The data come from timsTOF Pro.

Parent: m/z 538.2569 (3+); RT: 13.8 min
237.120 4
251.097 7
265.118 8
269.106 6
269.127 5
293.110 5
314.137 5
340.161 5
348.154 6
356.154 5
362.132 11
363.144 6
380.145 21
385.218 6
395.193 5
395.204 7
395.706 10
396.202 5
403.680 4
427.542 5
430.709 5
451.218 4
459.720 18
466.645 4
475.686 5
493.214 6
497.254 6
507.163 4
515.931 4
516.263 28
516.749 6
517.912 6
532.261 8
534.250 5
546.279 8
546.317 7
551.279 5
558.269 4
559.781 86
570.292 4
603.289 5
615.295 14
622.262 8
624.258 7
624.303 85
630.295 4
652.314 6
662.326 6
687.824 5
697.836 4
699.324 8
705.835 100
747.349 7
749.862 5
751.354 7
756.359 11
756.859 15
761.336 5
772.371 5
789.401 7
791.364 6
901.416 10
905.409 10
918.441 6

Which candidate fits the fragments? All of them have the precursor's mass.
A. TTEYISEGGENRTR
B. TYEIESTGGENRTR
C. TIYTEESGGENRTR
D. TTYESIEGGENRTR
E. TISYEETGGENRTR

TTYESIEGGENRTR (D).

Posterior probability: 99%
Interpreted peaks:
TY internal 265.118
b3-H2O 348.154
YES internal 380.145
y7 2+ 395.204
y8-NH3 2+ 451.218
y8 2+ 459.720
y9 2+ 516.263
precursor-H2O 3+ 532.261
y4 546.317
y10 2+ 559.781
y11-H2O 2+ 615.295
y11 2+ 624.303
y12 2+ 705.835
y13-H2O 2+ 747.349
y13 2+ 756.359
y13 2+ isotope 756.859
y7-NH3 772.371
y7 789.401
y8-NH3 901.416
y8 918.441